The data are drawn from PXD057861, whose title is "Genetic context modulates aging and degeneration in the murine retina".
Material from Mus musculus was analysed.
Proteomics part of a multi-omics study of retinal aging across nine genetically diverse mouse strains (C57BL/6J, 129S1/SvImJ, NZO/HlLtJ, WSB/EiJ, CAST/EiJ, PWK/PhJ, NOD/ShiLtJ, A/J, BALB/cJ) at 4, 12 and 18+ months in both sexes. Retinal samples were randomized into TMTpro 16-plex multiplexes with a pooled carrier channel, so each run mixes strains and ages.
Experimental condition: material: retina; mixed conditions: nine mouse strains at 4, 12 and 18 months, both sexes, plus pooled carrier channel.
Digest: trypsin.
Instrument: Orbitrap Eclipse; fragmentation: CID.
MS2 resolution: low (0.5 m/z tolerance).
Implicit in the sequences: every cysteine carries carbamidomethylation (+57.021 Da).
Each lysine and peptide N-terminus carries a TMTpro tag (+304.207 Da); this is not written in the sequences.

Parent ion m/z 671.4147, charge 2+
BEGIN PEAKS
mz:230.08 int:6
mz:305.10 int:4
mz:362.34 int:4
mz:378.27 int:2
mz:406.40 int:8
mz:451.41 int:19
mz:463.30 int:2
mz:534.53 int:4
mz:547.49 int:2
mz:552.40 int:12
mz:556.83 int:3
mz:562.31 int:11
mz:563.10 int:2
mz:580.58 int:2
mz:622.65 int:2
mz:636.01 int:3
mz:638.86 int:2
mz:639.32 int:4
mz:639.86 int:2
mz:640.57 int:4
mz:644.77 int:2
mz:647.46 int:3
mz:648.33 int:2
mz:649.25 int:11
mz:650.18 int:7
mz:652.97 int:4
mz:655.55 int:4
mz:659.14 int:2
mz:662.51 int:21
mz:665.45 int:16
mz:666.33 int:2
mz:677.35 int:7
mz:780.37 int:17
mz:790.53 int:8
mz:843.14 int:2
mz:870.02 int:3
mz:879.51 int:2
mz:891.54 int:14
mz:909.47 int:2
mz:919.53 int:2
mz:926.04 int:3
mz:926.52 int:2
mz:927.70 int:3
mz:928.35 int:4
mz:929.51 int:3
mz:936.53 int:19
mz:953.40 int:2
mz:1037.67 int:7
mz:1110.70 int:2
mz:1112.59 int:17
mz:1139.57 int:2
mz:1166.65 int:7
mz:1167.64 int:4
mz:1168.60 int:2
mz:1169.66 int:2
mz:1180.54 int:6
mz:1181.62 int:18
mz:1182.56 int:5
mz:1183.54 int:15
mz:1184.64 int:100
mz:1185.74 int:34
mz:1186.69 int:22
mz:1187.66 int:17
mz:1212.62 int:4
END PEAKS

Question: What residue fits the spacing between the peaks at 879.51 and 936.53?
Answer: The gap is 57.02, which matches glycine (G), residue mass 57.02.

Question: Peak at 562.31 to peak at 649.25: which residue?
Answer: With a residue mass of 87.03, serine (S) matches the gap of 86.94.

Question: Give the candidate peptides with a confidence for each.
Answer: TGVSLEK 95%

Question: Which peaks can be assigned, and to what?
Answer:
b1+: 406.40
y1+: 451.41
b3+: 562.31
b4+: 649.25
precursor-H2O++: 662.51
y4+: 780.37
y5+: 879.51
b6+: 891.54
y6-NH3+: 919.53
y6+: 936.53

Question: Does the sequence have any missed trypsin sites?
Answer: None were missed.

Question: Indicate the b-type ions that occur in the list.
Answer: b1, b3, b4 and b6.